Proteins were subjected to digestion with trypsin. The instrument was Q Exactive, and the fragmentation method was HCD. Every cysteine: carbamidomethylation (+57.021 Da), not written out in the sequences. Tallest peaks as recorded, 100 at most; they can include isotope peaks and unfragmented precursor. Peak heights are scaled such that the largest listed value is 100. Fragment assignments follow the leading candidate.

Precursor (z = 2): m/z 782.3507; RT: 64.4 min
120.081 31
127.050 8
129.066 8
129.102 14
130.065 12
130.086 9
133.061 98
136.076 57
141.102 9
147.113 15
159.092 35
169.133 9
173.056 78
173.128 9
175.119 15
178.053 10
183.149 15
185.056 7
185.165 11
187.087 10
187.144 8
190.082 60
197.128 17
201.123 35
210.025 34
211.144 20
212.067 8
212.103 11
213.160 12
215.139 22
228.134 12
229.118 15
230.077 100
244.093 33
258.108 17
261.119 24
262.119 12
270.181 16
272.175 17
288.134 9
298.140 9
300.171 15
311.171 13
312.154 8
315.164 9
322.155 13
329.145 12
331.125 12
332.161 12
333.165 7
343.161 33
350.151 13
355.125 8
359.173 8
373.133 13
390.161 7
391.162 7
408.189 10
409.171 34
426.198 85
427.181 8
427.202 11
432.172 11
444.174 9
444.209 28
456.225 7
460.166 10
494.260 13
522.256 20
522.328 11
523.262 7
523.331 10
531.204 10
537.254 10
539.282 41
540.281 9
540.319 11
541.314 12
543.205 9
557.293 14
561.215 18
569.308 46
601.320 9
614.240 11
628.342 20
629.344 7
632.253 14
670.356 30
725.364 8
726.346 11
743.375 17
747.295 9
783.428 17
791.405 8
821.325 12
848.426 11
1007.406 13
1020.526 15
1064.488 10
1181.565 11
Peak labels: b2 = 230.077; b4-H2O = 426.198; b5-H2O = 539.282; imm(W) = 159.092; y3-NH3 = 244.093; b3 = 343.161; b4 = 444.209; y3 = 261.119; b6 = 743.375; b5 = 557.293; y4-NH3 = 373.133; y9 = 1007.406; int. SDQ = 331.125; y8 = 821.325; int. TSDQ = 432.172; b6-NH3 = 726.346; b4-H2O iso1 = 427.202; int. SDQE = 460.166; a3 = 315.164; b5-H2O iso1 = 540.281; b2-H2O = 212.067; y1-H2O = 129.066; b4-NH3 = 427.181; b6-H2O = 725.364; y4 = 390.161
Interpretation: DNLTLWTSDQEGGQ
Reliability: 0.99
Chemical formula: C65H98N18O27 | Theoretical neutral mass: 1562.6849 Da | Mass error: +1.3 ppm | Cleavages seen: 7 of 13 | Cleavage: one end was not made by the enzyme | Order not fixed by the main ion series: D1-N2, T7-Q10, G12-Q14